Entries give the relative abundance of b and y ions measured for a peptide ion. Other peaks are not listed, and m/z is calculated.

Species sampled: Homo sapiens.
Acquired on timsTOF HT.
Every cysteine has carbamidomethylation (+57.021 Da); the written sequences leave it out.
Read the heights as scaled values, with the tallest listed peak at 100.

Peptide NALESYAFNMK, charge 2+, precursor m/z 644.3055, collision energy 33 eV
299.17  90 = b(3)
428.21  46 = b(4)
539.26  48 = y(4)
610.30  39 = y(5)
773.37  33 = y(6)
860.40  78 = y(7)
989.44  100 = y(8)
1102.52  34 = y(9)
1173.56  51 = y(10)